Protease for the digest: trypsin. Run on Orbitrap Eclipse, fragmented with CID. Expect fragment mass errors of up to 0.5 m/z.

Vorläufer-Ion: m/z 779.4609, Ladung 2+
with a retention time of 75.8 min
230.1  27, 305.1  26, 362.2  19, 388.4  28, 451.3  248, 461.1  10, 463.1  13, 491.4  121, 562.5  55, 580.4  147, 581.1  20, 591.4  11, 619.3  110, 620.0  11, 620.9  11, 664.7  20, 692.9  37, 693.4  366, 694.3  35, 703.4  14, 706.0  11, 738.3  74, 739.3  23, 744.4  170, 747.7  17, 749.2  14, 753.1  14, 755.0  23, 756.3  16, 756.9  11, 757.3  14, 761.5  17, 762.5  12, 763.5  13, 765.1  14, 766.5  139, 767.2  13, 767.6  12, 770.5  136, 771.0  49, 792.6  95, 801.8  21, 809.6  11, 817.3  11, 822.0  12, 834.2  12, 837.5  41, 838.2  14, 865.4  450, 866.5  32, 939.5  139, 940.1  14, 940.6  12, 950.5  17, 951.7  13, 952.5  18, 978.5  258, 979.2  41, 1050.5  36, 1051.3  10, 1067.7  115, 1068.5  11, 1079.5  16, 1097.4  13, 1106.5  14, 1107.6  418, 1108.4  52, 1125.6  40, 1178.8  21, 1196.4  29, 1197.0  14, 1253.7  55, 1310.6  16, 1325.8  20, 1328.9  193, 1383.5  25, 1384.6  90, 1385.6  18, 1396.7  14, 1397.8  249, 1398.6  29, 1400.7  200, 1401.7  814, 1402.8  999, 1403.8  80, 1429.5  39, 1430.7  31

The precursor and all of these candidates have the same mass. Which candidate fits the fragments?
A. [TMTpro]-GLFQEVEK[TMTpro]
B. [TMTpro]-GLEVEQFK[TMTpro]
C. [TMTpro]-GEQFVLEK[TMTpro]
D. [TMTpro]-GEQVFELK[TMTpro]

Candidate C: [TMTpro]-GEQFVLEK[TMTpro].

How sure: 0.99
Assignments:
451.3	y1
580.4	y2
693.4	y3
792.6	y4
939.5	y5
1067.7	y6
491.4	b2
619.3	b3
766.5	b4
865.4	b5
978.5	b6
1107.6	b7
562.5	y2-H2O
738.3	a4
837.5	a5
770.5	parent-H2O++
694.3	y3 isotope
866.5	b5 isotope
1068.5	y6 isotope
1108.4	b7 isotope